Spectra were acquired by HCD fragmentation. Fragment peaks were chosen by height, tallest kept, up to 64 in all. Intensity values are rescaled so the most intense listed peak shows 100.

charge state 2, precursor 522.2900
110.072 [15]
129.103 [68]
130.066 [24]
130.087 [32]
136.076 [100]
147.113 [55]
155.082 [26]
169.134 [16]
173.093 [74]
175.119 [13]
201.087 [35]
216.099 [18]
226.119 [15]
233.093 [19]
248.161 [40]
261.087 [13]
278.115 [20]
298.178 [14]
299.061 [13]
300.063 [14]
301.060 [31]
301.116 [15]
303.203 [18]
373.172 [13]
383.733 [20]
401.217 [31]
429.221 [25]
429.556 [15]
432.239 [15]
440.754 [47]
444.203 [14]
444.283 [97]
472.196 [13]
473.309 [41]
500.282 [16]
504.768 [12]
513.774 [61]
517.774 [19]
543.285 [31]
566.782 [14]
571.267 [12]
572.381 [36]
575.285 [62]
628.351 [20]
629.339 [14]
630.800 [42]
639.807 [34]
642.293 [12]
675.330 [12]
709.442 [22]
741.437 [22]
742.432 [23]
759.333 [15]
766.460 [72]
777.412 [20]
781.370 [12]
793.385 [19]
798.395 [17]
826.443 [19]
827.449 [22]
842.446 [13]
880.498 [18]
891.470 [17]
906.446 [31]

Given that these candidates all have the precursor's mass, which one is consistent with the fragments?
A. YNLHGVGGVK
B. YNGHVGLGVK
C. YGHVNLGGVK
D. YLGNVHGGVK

B.

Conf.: 99%
Peak identities:
- Y immonium, 136.076
- y8+, 766.460
- y1-H2O+, 129.103
- precursor-NH3++, 513.774
- y1+, 147.113
- y9++, 440.754
- y5+, 473.309
- y6+, 572.381
- y1-NH3+, 130.087
- y7+, 709.442
- y8++, 383.733
- b2+, 278.115
- y9+, 880.498
- y3+, 303.203
- b8+, 798.395
- y9-NH3++, 432.239
- H immonium, 110.072
- a4+, 444.203
- b2-NH3+, 261.087
- b4+, 472.196
- b5+, 571.267
- b8-NH3+, 781.370